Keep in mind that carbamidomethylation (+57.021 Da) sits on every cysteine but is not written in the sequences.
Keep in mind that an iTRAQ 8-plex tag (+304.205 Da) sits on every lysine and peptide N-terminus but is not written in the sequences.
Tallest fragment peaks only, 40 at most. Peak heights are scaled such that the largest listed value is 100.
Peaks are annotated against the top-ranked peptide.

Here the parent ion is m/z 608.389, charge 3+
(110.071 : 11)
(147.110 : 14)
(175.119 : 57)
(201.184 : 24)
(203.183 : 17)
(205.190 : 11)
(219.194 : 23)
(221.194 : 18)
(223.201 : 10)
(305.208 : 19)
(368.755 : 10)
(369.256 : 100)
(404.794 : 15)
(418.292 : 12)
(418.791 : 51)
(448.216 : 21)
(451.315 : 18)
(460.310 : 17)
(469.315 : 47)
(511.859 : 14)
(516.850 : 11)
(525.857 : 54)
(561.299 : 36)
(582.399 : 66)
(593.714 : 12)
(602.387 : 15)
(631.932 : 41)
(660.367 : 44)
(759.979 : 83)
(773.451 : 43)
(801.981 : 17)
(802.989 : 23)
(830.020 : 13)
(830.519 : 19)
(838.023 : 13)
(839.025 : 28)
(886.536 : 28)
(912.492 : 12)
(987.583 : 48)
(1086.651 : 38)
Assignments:
ion	m/z
y1	175.12
b1²⁺	369.26
b2²⁺	418.79
y4	448.22
b3-H2O²⁺	460.31
b3²⁺	469.32
b4-H2O²⁺	516.85
b4²⁺	525.86
y5	561.30
b5²⁺	582.40
prec-H2O³⁺	602.39
b6²⁺	631.93
y6	660.37
y7	773.45
y8	886.54
y9	987.58
y10	1086.65
Leading candidate: KVTLLVITGDR
Assignment confidence: very strong
Monoisotopic mass: 1822.1501 Da
Matched intensity: 62%
Bonds covered: 8 of 10
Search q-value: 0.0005
Protein match: ATP synthase gamma chain, chloroplastic (ATPC, Q41075)
Position in protein: 132-142
Precursor neutral mass: 1822.145 Da
Order not fixed by the main ion series: T8-D10

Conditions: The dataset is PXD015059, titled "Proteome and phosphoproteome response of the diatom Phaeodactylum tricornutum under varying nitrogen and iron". Sample: Phaeodactylum tricornutum. Sample details: material: cells. The digestion used trypsin. MS used: LTQ Orbitrap Velos.